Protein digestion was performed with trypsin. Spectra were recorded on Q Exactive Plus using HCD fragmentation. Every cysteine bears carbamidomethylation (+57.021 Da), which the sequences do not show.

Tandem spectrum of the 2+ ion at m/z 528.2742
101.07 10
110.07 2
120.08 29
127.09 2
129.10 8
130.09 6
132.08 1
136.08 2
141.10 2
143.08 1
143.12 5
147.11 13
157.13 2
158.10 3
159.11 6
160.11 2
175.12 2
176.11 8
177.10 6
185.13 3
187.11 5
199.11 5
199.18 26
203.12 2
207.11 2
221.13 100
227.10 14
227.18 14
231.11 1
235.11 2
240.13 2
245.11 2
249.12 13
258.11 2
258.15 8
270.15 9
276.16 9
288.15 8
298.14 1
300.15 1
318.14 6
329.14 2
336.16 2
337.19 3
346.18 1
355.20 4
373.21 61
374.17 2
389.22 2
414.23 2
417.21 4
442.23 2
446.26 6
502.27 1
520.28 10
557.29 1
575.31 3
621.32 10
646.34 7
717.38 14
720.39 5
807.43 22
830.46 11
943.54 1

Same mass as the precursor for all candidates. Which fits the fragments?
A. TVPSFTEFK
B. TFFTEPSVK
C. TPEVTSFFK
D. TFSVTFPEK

The peptide is TFSVTFPEK (D). b and y ions matched: 1 for A, 3 for B, 2 for C and 9 for D.

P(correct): 99%
Fragment assignments: immonium F (120.08) | y1-H2O (129.10) | y1-NH3 (130.09) | y1 (147.11) | int. SV-CO (159.11) | int. SV (187.11) | int. PE-CO (199.11) | int. FS-CO (207.11) | a2 (221.13) | int. PE (227.10) | b2-H2O (231.11) | int. FS (235.11) | b2 (249.12) | y2-H2O (258.15) | int. SVT-H2O (270.15) | y2 (276.16) | int. SVT (288.15) | b3-H2O (318.14) | b3 (336.16) | int. TFP (346.18) | y3-H2O (355.20) | y3 (373.21) | int. FPE (374.17) | b4-H2O (417.21) | y4-H2O (502.27) | y4 (520.28) | y5 (621.32) | y6 (720.39) | y7 (807.43)
Likely co-fragmented peptide: LLIAAEGLEK [z=2] - b2 (227.18) | y4 (446.26) | y5 (575.31) | y6 (646.34) | y7 (717.38) | y8 (830.46)